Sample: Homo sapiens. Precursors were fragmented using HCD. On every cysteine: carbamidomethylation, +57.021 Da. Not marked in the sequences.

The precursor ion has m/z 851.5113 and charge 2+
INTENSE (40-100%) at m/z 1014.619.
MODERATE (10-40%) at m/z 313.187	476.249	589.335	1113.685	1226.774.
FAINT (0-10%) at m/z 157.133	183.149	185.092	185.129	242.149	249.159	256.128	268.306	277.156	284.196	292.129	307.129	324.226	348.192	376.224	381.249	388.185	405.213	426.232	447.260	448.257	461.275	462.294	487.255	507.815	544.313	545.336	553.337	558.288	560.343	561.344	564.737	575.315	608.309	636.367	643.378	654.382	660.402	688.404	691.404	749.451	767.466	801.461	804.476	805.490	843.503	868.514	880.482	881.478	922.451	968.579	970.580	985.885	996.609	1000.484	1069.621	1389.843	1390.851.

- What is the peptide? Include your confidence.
  ALQYLVPILTQTLTK (99%)

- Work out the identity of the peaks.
  a2 (157.133), b2 (185.129), int(LQ) (242.149), int(YL-CO) (249.159), int(YL) (277.156), int(QY) (292.129), b3 (313.187), int(PIL) (324.226), int(YLV) (376.224), int(LQY) (405.213), a4 (448.257), y4 (462.294), b4 (476.249), y9(2+) (507.815), int(PILTQ) (553.337), a5 (561.344), b5 (589.335), int(PILTQT) (654.382), b6 (688.404), y6 (691.404), y7 (804.476), y9-H2O (996.609), y9 (1014.619), y10 (1113.685), y11 (1226.774), y12 (1389.843), y12 M+1 (1390.851)

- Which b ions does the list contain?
  b2, b3, b4, b5 and b6.

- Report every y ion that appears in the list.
  y4, y6, y7, y9, y10, y11 and y12.

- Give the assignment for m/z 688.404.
  The ion b6 accounts for m/z 688.404: the first 6 residues (ALQYLV), charge 1+.

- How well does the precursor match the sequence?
  The mass error is +0.2 ppm, as the calculated m/z is 851.5111.